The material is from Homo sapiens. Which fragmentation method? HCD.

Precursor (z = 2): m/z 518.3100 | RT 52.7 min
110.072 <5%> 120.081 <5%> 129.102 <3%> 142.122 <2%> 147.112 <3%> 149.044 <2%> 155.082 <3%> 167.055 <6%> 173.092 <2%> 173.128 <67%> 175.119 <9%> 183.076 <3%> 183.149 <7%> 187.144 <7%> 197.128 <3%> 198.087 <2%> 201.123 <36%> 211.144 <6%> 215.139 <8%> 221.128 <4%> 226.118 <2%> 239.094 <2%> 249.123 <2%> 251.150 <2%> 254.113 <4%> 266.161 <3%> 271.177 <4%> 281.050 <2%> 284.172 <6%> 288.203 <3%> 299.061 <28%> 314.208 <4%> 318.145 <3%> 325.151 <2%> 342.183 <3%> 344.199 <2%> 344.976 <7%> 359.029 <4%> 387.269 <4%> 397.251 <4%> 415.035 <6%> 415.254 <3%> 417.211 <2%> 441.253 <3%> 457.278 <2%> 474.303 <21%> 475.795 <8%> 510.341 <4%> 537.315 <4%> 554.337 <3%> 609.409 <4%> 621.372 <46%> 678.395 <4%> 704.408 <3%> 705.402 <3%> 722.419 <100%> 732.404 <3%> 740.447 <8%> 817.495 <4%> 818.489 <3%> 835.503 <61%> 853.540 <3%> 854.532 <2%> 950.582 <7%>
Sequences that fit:
* SLITFSVLR (90%)
Precursor mass error: -6.7 ppm; Source protein: Beta-1,3-galactosyl-O-glycosyl-glycoprotein beta-1,6-N-acetylglucosaminyltransferase (GCNT1, Q02742); Protein positions: 25-33; Taxon: Homo sapiens; Precursor neutral mass: 1034.605 Da
What each peak is: 120.081 is F immonium; 173.128 is a2; 175.119 is y1; 187.144 is int IT-CO; 197.128 is int IT-H2O; 201.123 is b2; 215.139 is int IT; 221.128 is int TF-CO; 249.123 is int TF; 271.177 is y2-NH3; 288.203 is y2; 314.208 is b3; 387.269 is y3; 415.254 is b4; 457.278 is y4-NH3; 474.303 is y4; 621.372 is y5; 704.408 is y6-H2O; 722.419 is y6; 817.495 is y7-H2O; 835.503 is y7